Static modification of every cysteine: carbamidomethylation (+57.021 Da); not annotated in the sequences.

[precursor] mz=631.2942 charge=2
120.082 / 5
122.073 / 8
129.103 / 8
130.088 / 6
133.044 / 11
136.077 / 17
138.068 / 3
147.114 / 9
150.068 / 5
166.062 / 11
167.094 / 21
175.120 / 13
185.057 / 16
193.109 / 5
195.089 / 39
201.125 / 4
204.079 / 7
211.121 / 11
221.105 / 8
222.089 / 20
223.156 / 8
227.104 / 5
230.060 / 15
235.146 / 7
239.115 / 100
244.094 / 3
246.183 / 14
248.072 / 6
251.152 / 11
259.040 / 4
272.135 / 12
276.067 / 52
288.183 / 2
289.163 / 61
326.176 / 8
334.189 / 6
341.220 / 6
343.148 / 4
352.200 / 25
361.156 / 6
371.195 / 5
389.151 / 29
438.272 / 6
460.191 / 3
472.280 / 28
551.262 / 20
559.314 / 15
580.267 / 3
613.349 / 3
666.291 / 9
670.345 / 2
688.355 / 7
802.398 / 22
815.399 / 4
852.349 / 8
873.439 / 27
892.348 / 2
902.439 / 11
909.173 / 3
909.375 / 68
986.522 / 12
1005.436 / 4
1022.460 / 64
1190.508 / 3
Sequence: CDLANESPEVK (99%)
Modifications: only the fixed ones; Precursor mass error: +6.5 ppm; Backbone bonds with an ion: 8 of 10
Peak assignments:
y1 147.11
y2 246.18
y4 472.28
y5 559.31
y6 688.36
y7 802.40
y8 873.44
y9 986.52
b2 276.07
b3 389.15
b4 460.19
y1-H2O 129.10
y1-NH3 130.09
y6-H2O 670.35
a1 133.04
a2 248.07
a3 361.16
int. PEV 326.18

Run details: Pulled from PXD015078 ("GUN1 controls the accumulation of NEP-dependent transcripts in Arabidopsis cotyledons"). Origin (species): Arabidopsis thaliana. Sample conditions: strain: Col-0; genotype: wild type; material: seedlings (cotyledons); treatment: lincomycin; time: 6 days after sowing; extract: soluble protein fraction. Digestion of the proteins employed trypsin. For these measurements the instrument was Q Exactive.